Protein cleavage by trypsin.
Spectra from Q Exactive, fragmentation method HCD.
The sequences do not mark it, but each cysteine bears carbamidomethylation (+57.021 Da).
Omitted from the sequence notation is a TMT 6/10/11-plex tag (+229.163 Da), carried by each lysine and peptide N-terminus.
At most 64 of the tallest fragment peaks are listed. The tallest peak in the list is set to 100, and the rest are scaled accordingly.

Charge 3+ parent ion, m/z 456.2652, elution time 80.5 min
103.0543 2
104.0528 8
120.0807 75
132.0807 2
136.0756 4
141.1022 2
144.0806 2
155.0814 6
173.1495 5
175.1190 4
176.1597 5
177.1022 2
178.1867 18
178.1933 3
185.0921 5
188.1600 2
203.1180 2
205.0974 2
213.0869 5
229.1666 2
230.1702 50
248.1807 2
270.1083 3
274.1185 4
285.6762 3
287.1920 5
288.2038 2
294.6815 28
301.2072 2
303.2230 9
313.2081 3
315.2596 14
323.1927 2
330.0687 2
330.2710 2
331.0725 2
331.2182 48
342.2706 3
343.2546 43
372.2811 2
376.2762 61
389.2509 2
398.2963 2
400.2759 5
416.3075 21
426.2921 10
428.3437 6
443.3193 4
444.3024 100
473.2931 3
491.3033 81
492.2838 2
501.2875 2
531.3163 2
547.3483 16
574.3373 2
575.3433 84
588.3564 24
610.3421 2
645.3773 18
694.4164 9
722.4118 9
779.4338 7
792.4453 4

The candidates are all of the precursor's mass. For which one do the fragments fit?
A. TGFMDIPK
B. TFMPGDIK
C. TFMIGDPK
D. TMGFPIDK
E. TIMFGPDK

The answer is E. A count of matched b and y ions gives 2 for A, 2 for B, 8 for C, 3 for D and 12 for E.

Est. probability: 99%
Assigned peaks: 104.0528 imm. M | 120.0807 imm. F | 155.0814 int. GP | 177.1022 int. FG-CO | 185.0921 int. PD-CO | 205.0974 int. FG | 213.0869 int. PD | 230.1702 tag ion | 270.1083 int. GPD | 285.6762 y3-H2O^2 | 294.6815 y3^2 | 303.2230 a1 | 323.1927 y4^2 | 331.2182 b1 | 376.2762 y1 | 416.3075 a2 | 426.2921 b2-H2O | 444.3024 b2 | 473.2931 y2-H2O | 491.3033 y2 | 547.3483 a3 | 575.3433 b3 | 588.3564 y3 | 645.3773 y4 | 694.4164 a4 | 722.4118 b4 | 779.4338 b5 | 792.4453 y5